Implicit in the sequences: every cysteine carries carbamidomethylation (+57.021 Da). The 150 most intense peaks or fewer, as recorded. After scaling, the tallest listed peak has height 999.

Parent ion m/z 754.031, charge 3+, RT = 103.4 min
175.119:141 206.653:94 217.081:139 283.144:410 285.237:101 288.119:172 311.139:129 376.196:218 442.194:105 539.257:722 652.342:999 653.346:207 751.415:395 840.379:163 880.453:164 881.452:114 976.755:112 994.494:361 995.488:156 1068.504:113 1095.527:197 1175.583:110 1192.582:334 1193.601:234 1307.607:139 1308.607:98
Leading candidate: FYSEALELDPTNEVLYSNR (prob. 99%)
PTMs: none
Elemental formula: C101H150N24O35
Share of listed intensity explained: 84%
Bond coverage: 11 of 18
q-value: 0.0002
From protein: Stress-induced-phosphoprotein 1 (RvY_09534-1, A0A1D1V9N3)
Observed mass: 2259.071 Da
Assigned peaks:
* 175.12 = y1
* 217.08 = int(SE)
* 283.14 = a2
* 288.12 = int(SEA)
* 311.14 = b2
* 376.20 = y3
* 442.19 = int(PTNE)
* 539.26 = y4
* 652.34 = y5
* 653.35 = y5 M+1
* 751.42 = y6
* 840.38 = b7
* 880.45 = y7
* 881.45 = y7 M+1
* 994.49 = y8
* 1175.58 = y10-17
* 1192.58 = y10
* 1307.61 = y11
* 1308.61 = y11 M+1

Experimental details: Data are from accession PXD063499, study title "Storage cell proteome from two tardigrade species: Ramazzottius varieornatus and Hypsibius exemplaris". The study's record names Ramazzottius varieornatus and Hypsibius exemplaris. Conditions of this sample: material: storage cells; treatment: starved 48 h. Enzyme used for proteolysis: trypsin. Acquisition: HCD on Orbitrap Exploris 480.